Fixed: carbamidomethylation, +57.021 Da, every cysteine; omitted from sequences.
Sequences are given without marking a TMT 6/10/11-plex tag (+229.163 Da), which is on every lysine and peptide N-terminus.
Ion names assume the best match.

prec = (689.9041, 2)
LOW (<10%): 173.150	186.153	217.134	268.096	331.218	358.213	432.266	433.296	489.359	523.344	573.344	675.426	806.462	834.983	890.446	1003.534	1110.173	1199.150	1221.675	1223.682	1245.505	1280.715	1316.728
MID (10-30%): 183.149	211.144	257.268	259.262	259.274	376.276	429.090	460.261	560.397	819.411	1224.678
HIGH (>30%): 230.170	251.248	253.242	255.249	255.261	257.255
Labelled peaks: 376.276 is y_1 +K, 489.359 is y_2 +I, 560.397 is y_3 +A, 675.426 is y_4 +D, 806.462 is y_5 +M, 331.218 is b_1 +T, 460.261 is b_2 +E, 573.344 is b_3 +L, 819.411 is b_5 +MD, 890.446 is b_6 +A, 1003.534 is b_7 +I, 432.266 is a_2, 230.170 is whole tag
Sequence: TELMDAIK
ID confidence: 99%
PTMs: only the fixed ones; Precursor mass error: -0.5 ppm; Matched intensity: 28%; Bonds covered: 7 of 7; Taxon: Cyprinodon variegatus; Neutral mass: 1377.794 Da; Residues whose order the peaks leave open: none

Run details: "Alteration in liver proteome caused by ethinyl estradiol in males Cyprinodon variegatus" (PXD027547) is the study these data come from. Biological source: Cyprinodon variegatus. Sample details: run type: fraction series; material: liver; sex: male; TMT mix: 5 ethinyl estradiol 100 ng/L pools and 5 solvent control (DMSO) pools; time: 7 days exposure. The digestion used trypsin. Data acquired on LTQ Orbitrap Elite.